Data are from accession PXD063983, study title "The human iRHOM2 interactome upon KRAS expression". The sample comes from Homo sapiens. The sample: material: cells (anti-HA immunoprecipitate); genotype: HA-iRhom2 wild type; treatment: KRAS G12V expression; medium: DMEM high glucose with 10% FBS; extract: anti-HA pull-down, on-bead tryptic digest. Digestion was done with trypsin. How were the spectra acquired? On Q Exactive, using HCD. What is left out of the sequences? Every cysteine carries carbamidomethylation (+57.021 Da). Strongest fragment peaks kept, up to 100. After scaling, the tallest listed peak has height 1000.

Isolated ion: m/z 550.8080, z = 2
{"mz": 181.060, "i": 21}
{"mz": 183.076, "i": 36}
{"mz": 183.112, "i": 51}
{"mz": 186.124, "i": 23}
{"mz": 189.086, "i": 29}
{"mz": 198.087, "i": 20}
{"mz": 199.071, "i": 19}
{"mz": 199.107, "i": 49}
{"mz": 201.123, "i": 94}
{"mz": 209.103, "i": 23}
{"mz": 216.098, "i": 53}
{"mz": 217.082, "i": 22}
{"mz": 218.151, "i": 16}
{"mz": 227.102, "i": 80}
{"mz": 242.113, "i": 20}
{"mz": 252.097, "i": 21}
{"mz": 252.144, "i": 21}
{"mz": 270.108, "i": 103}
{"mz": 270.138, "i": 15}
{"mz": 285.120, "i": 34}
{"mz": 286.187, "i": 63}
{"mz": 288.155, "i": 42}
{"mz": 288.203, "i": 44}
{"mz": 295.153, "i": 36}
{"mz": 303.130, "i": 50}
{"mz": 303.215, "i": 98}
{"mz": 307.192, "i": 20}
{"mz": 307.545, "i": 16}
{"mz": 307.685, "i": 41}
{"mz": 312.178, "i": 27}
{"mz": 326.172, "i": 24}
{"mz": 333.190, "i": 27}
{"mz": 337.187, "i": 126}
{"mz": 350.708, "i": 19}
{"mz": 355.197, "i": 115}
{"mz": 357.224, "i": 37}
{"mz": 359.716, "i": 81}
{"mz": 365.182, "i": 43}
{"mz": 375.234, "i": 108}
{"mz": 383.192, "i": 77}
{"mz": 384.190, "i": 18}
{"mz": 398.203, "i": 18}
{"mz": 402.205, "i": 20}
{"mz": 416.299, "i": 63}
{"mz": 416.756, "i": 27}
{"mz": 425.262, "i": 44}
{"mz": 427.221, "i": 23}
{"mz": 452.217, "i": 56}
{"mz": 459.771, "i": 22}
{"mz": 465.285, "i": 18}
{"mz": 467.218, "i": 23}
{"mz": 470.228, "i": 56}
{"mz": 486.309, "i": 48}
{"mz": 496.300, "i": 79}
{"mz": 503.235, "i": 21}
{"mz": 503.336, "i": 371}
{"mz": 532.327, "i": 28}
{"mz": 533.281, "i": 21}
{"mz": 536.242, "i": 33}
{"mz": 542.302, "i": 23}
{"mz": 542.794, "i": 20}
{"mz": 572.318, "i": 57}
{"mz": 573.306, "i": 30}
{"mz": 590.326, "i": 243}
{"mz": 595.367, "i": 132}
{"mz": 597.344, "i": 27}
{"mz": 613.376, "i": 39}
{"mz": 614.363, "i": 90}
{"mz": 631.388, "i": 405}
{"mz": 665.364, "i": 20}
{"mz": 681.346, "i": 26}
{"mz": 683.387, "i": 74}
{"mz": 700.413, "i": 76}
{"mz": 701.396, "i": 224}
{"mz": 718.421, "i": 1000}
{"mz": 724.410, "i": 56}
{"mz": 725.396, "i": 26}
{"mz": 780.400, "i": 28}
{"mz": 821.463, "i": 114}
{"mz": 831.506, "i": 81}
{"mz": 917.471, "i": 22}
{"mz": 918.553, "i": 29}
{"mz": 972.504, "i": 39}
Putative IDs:
- (pyro)-QASLSQSIRK (99%)
PTMs: cyclisation to pyroglutamate on the N-terminus
Calculated monoisotopic mass: 1099.5986 Da
Precursor error: +2.6 ppm
Share of listed intensity explained: 64%
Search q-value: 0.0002
From protein: Inactive rhomboid protein 2 (RHBDF2, Q6PJF5)
Taxon: Homo sapiens
Observed mass: 1099.601 Da
Peak identities:
  303.215 y2
  416.299 y3
  503.336 y4
  631.388 y5
  718.421 y6
  359.716 y6++
  831.506 y7
  459.771 y8++
  183.076 b2
  270.108 b3
  383.192 b4
  470.228 b5
  286.187 y2-NH3
  486.309 y4-NH3
  613.376 y5-H2O
  614.363 y5-NH3
  307.192 y5-H2O++
  307.685 y5-NH3++
  700.413 y6-H2O
  701.396 y6-NH3
  350.708 y6-H2O++
  252.097 b3-H2O
  365.182 b4-H2O
  452.217 b5-H2O
  780.400 b8-H2O
  242.113 a3
  355.197 a4
  183.112 int(SL-H2O)
  198.087 int(SQ-H2O)
  201.123 int(SL)
  216.098 int(SQ)
  285.120 int(SQS-H2O)
  288.155 int(SLS)
  303.130 int(SQS)
  357.224 int(SIR)